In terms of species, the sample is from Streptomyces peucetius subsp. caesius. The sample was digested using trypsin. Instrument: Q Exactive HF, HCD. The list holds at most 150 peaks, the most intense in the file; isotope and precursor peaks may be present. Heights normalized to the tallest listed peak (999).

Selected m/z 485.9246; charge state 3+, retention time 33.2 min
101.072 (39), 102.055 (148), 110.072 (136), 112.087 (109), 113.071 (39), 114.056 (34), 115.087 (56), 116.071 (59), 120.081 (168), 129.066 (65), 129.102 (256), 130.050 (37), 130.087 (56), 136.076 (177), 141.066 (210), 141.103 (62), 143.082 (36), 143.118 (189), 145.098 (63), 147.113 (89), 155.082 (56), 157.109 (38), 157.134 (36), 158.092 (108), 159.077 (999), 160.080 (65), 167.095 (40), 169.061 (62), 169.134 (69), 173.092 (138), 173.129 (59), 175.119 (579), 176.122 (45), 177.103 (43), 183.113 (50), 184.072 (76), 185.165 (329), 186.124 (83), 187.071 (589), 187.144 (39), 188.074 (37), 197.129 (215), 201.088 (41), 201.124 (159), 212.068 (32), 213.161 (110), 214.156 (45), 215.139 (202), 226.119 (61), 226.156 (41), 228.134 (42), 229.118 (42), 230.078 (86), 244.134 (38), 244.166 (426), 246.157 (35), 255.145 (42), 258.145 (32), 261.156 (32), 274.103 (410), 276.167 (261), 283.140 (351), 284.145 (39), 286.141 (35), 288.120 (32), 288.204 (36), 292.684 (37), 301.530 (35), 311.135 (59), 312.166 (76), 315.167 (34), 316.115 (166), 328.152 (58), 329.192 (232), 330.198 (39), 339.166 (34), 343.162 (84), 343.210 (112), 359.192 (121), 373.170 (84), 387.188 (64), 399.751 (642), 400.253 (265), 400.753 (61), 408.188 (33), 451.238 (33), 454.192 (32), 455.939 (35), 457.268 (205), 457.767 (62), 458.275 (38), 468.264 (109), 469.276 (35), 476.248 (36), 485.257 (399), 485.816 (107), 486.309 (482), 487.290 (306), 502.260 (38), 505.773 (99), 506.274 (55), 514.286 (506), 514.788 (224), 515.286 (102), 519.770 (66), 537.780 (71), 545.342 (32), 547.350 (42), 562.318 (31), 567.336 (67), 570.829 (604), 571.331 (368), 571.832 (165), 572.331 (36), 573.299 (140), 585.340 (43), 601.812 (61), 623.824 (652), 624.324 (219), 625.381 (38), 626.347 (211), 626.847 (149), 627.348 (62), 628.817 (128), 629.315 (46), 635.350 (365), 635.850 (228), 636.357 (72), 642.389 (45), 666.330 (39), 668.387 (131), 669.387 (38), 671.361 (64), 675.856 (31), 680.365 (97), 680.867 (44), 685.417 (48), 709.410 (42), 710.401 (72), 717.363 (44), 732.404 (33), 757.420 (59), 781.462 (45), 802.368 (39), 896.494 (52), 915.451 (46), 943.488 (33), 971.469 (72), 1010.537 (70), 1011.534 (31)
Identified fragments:
175.119 → y1
329.192 → y3
292.684 → y5²⁺
685.417 → y6
343.210 → y6²⁺
399.751 → y7²⁺
457.268 → y8²⁺
514.286 → y9²⁺
570.829 → y10²⁺
635.350 → y11²⁺
187.071 → b2
316.115 → b3
971.469 → b9
157.109 → y1-H2O
158.092 → y1-NH3
312.166 → y3-NH3
468.264 → y4-NH3
567.336 → y5-NH3
668.387 → y6-NH3
781.462 → y7-NH3
896.494 → y8-NH3
1010.537 → y9-NH3
505.773 → y9-NH3²⁺
562.318 → y10-NH3²⁺
626.347 → y11-H2O²⁺
169.061 → b2-H2O
159.077 → a2
288.120 → a3
155.082 → int PG
173.092 → int AE-CO
173.129 → int TV-CO
183.113 → int TV-H2O
187.144 → int LT-CO
197.129 → int LT-H2O
201.088 → int AE
201.124 → int TV
215.139 → int LT
228.134 → int IN
229.118 → int DL
230.078 → int ND
343.162 → int IND
102.055 → imm. E
112.087 → imm. R-NH3
160.080 → a2 isotope
176.122 → y1 isotope
188.074 → b2 isotope
330.198 → y3 isotope
400.253 → y7²⁺ isotope
400.753 → y7²⁺ 2nd isotope
457.767 → y8²⁺ isotope
506.274 → y9-NH3²⁺ isotope
514.788 → y9²⁺ isotope
515.286 → y9²⁺ 2nd isotope
571.331 → y10²⁺ isotope
571.832 → y10²⁺ 2nd isotope
572.331 → y10²⁺ 3rd isotope
626.847 → y11-H2O²⁺ isotope
627.348 → y11-H2O²⁺ 2nd isotope
635.850 → y11²⁺ isotope
636.357 → y11²⁺ 2nd isotope
669.387 → y6-NH3 isotope
1011.534 → y9-NH3 isotope
Best candidate: DAEINDLTVRPGR, 99%
Formula: C60H102N20O22 | Calculated monoisotopic mass: 1454.7478 Da | Bond coverage: 10 of 12